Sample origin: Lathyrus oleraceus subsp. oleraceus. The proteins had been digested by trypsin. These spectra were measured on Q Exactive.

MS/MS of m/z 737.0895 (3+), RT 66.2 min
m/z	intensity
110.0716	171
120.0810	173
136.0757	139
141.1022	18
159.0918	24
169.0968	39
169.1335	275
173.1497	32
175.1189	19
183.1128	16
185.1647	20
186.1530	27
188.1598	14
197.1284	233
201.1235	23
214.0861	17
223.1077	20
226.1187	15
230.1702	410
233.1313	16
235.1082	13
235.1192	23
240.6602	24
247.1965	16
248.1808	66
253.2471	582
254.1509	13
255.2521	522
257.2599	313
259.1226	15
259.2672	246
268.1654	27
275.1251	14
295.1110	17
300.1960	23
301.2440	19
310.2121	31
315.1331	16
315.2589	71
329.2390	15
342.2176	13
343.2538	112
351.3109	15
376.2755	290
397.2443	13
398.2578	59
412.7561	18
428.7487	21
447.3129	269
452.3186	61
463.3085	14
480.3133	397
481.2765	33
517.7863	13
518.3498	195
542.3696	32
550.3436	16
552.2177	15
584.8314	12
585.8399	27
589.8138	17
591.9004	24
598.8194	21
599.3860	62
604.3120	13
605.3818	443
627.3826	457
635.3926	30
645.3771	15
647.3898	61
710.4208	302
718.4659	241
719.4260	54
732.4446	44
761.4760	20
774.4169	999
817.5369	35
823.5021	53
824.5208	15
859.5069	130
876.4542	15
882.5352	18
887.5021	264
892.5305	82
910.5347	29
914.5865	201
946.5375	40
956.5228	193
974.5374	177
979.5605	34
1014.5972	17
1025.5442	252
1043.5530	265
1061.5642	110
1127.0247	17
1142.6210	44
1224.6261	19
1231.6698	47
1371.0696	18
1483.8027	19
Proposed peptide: (+229.16)-IHFM(+15.99)LSSYAPVISAAK(+229.16)
Confidence in the match: confident, 99%
Modified residues: a TMT 6/10/11-plex tag on the N-terminus, oxidation on M4 and a TMT 6/10/11-plex tag on K16; Chemical formula: C97[13C]8H167N21[15N]2O26S; Calculated mass: 2208.2382 Da; Share of listed intensity explained: 69%; Observed mass: 2208.247 Da
Assigned peaks:
- 774.4169: b4
- 627.3826: b3
- 605.3818: y4
- 230.1702: cleaved tag
- 480.3133: b2
- 710.4208: b4-CH4SO
- 376.2755: y1
- 169.1335: internal PV-CO
- 447.3129: y2
- 1043.5530: b7-H2O
- 887.5021: b5
- 718.4659: y5
- 197.1284: internal PV
- 914.5865: y7
- 518.3498: y3
- 956.5228: b6-H2O
- 974.5374: b6
- 120.0810: immonium F
- 110.0716: immonium H
- 136.0757: immonium Y
- 859.5069: a5
- 343.2538: b1
- 1061.5642: b7
- 315.2589: a1
- 599.3860: a3
- 452.3186: a2
- 823.5021: b5-CH4SO
- 1231.6698: b9-CH4SO
- 946.5375: a6
- 169.0968: internal AP
- 817.5369: y6
- 310.2121: internal PVI
- 910.5347: b6-CH4SO
- 268.1654: internal APV
- 240.6602: b2²⁺
- 201.1235: internal LS
- 1224.6261: b8
- 141.1022: internal AP-CO
- 295.1110: internal FM(+15.99)
- 183.1128: internal LS-H2O
- 235.1082: internal YA
- 397.2443: internal PVIS